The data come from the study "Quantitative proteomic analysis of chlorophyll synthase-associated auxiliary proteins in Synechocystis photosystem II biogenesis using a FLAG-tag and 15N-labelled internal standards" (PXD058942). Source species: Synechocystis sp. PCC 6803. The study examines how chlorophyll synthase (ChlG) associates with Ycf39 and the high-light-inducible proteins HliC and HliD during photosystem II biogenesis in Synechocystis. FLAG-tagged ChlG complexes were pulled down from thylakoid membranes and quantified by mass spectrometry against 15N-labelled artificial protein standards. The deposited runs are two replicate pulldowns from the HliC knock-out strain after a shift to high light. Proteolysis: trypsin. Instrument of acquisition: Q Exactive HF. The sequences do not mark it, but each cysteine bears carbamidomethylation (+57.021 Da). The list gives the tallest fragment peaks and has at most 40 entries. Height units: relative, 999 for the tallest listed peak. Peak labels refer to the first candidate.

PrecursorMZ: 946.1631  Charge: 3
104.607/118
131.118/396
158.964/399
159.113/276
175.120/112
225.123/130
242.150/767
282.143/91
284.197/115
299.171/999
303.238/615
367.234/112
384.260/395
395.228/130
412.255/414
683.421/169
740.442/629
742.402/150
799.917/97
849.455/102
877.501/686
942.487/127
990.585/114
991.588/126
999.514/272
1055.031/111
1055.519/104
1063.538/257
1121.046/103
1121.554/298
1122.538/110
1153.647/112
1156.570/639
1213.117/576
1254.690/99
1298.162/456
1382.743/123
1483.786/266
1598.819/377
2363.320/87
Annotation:
* 175.120 = y1
* 683.421 = y6
* 740.442 = y7
* 877.501 = y8
* 990.585 = y9
* 1153.647 = y10
* 1254.690 = y11
* 1382.743 = y12
* 1483.786 = y13
* 742.402 = y13++
* 1598.819 = y14
* 799.917 = y14++
* 849.455 = y15++
* 942.487 = y16++
* 999.514 = y17++
* 1063.538 = y18++
* 1121.046 = y19++
* 1156.570 = y20++
* 1213.117 = y21++
* 1298.162 = y23++
* 242.150 = b2
* 299.171 = b3
* 412.255 = b4
* 1055.031 = y18-NH3++
* 225.123 = b2-NH3
* 282.143 = b3-NH3
* 395.228 = b4-NH3
* 384.260 = a4
* 284.197 = int(GLI)
* 991.588 = y9 isotope
Proposed peptides:
- LQGLIADQNWVDTQTYIHGPLGQLR	very high
Mods: none
Calculated monoisotopic mass: 2835.4668 Da
Intensity explained: 78%
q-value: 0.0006